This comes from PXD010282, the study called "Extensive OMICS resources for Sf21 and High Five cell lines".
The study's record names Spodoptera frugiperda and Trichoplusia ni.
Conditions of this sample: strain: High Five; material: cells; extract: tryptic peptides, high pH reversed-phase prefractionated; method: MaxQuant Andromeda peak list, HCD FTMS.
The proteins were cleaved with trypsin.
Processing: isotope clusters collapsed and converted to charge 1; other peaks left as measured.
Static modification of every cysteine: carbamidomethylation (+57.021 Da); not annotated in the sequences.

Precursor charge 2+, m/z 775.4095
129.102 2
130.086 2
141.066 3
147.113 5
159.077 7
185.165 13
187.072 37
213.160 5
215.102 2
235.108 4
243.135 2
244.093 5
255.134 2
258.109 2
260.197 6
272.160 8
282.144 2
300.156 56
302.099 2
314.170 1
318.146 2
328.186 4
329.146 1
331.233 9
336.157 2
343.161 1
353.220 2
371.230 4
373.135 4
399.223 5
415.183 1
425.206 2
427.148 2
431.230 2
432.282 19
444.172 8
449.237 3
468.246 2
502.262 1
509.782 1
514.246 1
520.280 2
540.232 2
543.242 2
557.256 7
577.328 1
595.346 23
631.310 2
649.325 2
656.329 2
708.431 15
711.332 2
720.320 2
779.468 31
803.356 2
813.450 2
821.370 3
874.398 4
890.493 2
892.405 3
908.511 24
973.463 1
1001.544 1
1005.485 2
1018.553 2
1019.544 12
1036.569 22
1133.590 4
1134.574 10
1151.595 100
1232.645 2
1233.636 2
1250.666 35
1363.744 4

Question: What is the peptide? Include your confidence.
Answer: GELVDQEALYTALK
Certainty: 99%

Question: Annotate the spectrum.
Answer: 129.10 y1-18, 130.09 y1-17, 147.11 y1, 159.08 a2, 185.17 LV-28 internal, 187.07 b2, 213.16 LV internal, 215.10 VD internal, 243.14 EL internal, 244.09 DQ internal, 258.11 QE internal, 260.20 y2, 272.16 a3, 282.14 b3-18, 300.16 b3, 314.17 EAL internal, 318.15 YTA-18 internal, 328.19 LVD internal, 329.15 QEA internal, 331.23 y3, 336.16 YTA internal, 343.16 VDQ internal, 371.23 a4, 373.14 DQE internal, 399.22 b4, 432.28 y4, 444.17 DQEA internal, 449.24 ALYT internal, 509.78 y9-18(2+), 514.25 b5, 595.35 y5, 708.43 y6, 779.47 y7, 890.49 y8-18, 908.51 y8, 1018.55 y9-18, 1019.54 y9-17, 1036.57 y9, 1133.59 y10-18, 1134.57 y10-17, 1151.60 y10, 1232.65 y11-18, 1233.64 y11-17, 1250.67 y11, 1363.74 y12

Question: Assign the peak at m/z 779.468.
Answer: The peak at m/z 779.468 is y7: the last 7 residues (ALYTALK), charge 1+.

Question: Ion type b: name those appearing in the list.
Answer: b2, b3, b4 and b5.